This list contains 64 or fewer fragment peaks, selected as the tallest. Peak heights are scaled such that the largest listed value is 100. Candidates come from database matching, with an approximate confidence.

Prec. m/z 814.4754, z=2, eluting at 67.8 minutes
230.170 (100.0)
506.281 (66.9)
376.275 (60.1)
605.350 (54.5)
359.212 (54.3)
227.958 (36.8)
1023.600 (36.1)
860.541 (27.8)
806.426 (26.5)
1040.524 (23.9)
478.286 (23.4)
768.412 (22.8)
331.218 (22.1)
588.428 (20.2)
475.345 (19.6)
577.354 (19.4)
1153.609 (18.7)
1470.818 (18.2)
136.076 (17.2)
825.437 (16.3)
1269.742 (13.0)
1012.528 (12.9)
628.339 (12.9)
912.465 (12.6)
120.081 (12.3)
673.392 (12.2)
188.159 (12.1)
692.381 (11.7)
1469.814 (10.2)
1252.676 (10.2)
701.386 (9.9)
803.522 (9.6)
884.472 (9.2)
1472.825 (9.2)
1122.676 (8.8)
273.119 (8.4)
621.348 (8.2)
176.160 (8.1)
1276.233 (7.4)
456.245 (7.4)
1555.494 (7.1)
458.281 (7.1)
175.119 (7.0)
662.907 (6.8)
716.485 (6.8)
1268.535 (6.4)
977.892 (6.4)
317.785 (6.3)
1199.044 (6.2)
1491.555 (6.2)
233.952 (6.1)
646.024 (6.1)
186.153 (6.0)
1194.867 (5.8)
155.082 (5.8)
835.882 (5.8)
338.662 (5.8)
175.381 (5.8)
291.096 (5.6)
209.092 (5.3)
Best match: [TMT6plex]-EFVYGSQLVK[TMT6plex] (99%)
Theoretical neutral mass: 1626.9387 Da; Precursor mass error: -1.5 ppm; Matched intensity: 70%; Bonds covered: 9 of 9; Source protein: DNA replication licensing factor Mcm7 (Mcm7, Q9XYU0); Precursor neutral mass: 1626.936 Da; Residues the ladder does not order: none
Ion assignments: 120.081 (F immonium), 136.076 (Y immonium), 230.170 (intact tag), 273.119 (internal GSQ), 331.218 (a1), 359.212 (b1), 376.275 (y1), 475.345 (y2), 478.286 (a2), 506.281 (b2), 577.354 (a3), 588.428 (y3), 605.350 (b3), 716.485 (y4), 768.412 (b4), 803.522 (y5), 825.437 (b5), 860.541 (y6), 884.472 (a6), 912.465 (b6), 1012.528 (a7), 1023.600 (y7), 1040.524 (b7), 1122.676 (y8), 1153.609 (b8), 1252.676 (b9), 1269.742 (y9)

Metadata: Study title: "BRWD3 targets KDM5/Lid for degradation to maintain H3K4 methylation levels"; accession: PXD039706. Sample source (organism): Drosophila melanogaster. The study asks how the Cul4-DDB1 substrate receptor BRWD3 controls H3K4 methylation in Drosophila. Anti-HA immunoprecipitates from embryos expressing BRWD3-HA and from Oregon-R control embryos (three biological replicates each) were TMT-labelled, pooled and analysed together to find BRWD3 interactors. Experimental condition: material: embryos; time: 18-24 h after egg laying; extract: anti-HA immunoprecipitation; mixed conditions: BRWD3-HA IP and Oregon-R control IP, 3 replicates each. The peptides come from proteins digested with trypsin. Tandem mass spectra were obtained on Orbitrap Fusion by means of HCD fragmentation.